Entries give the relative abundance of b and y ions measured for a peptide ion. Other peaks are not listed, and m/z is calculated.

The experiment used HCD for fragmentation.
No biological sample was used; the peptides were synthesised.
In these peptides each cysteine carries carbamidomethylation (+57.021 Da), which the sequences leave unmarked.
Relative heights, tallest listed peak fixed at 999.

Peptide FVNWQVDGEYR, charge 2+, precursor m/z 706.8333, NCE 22
175.119	90	y1
247.144	719	b2
338.182	270	y2
361.187	889	b3
433.704	10	y7 2+
467.225	40	y3
524.246	350	y4
526.743	120	y8 2+
547.266	270	b4
583.765	949	y9 2+
633.299	100	y10 2+
639.273	799	y5
675.325	290	b5
738.342	999	y6
774.393	170	b6
866.400	969	y7
889.420	80	b7
1052.480	559	y8
1075.484	50	b9
1166.522	749	y9
1238.548	20	b10
1265.591	20	y10

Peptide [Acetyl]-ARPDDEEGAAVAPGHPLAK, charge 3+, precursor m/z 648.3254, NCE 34
147.113	60	y1
218.150	110	y2
270.156	130	b2
283.176	20	y5 2+
311.687	20	y6 2+
331.234	40	y3
360.214	470	y7 2+
363.656	40	b6 2+
395.732	130	y8 2+
428.178	110	b7 2+
428.287	659	y4
456.688	360	b8 2+
482.236	100	b4
492.207	210	b9 2+
527.725	60	b10 2+
565.346	60	y5
597.263	200	b5
622.367	110	y6
719.420	999	y7
726.305	230	b6
790.457	440	y8
855.348	100	b7
889.525	150	y9
912.369	679	b8
960.562	80	y10
983.406	460	b9
1054.444	719	b10
1153.512	100	b11
1224.549	60	b12

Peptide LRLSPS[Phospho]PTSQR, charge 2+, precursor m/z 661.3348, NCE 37
175.119	390	y1
270.192	280	b2
303.178	70	y2
383.277	80	b3
390.210	80	y3
470.309	460	b4
588.310	999	y5
852.361	40	y7

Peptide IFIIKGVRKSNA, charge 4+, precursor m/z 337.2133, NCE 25
261.160	180	b2
324.870	10	y9 3+
336.726	10	b6 2+
362.565	100	y10 3+
366.212	90	y7 2+
374.244	10	b3
411.587	679	y11 3+
430.259	380	y8 2+
486.801	999	y9 2+
543.343	280	y10 2+
731.416	170	y7
859.511	50	y8

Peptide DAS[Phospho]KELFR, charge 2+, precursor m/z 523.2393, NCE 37
175.119	410	y1
187.071	50	b2
322.187	190	y2
346.708	50	y5 2+
435.271	549	y3
564.314	999	y4
692.409	180	y5

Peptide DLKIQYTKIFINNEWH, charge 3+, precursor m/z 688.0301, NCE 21
156.077	999	y1
853.438	999	y13 2+

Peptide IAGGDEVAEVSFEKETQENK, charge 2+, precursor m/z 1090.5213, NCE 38
147.113	214	y1
185.128	595	b2
261.156	880	y2
390.198	250	y3
414.198	428	b5
518.257	404	y4
543.241	547	b6
619.305	939	y5
642.309	166	b7
748.347	892	y6
842.389	178	b9
876.442	904	y7
1005.485	202	y8
1152.553	404	y9
1239.585	999	y10
1338.654	535	y11
1538.733	440	y13

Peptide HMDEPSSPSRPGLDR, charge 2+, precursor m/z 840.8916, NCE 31
175.119	759	y1
269.107	280	b2
384.134	200	b3
513.176	320	b4
557.304	200	y5
584.807	519	y11 2+
649.328	999	y12 2+
706.842	160	y13 2+
753.836	80	b14 2+
772.362	120	y14 2+
1124.479	120	b10
1168.607	80	y11
1506.664	320	b14

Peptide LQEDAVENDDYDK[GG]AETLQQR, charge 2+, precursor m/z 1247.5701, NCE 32
175.119	200	y1
242.150	490	b2
303.178	230	y2
371.193	160	b3
431.236	699	y3
486.219	220	b4
544.320	350	y4
557.257	380	b5
645.368	909	y5
656.325	280	b6
774.410	709	y6
845.448	999	y7
1087.585	959	y8
1126.999	130	y18 2+
1202.612	500	y9
1365.676	579	y10
1480.703	450	y11
1595.730	300	y12
1709.773	579	y13
1838.815	649	y14